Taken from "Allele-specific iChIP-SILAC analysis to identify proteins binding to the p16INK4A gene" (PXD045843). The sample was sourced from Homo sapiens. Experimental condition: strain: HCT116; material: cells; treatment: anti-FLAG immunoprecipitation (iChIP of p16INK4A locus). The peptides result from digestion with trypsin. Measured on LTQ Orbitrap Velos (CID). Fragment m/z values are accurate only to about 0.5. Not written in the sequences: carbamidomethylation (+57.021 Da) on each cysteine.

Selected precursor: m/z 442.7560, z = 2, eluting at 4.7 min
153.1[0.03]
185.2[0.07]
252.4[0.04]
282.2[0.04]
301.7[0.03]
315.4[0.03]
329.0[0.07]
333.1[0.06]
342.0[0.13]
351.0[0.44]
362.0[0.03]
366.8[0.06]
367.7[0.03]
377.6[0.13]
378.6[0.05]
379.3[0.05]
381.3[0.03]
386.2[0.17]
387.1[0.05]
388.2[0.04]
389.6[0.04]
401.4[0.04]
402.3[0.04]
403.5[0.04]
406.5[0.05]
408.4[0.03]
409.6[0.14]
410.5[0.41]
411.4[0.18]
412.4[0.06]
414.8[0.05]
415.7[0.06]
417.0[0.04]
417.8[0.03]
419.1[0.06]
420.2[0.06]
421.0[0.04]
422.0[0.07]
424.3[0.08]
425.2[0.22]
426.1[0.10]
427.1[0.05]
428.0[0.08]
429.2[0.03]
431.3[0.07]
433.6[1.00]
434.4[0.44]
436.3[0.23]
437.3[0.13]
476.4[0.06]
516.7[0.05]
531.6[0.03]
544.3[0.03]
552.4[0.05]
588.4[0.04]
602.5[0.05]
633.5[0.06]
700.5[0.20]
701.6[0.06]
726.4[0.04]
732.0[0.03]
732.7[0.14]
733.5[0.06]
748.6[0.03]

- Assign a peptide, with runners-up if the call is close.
  1. IASHSHVK[+6.0201]	fairly high, 95%

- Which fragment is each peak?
  y1 at 153.1 | b2 at 185.2 | y2 at 252.4 | y6-H2O^2 at 342.0 | y6^2 at 351.0 | y7-H2O^2 at 377.6 | y7^2 at 386.2 | y3 at 389.6 | precursor-H2O^2 at 433.6 | y4 at 476.4 | b6 at 633.5 | y6 at 700.5 | y6 M+1 at 701.6 | b7 at 732.7 | b7 M+1 at 733.5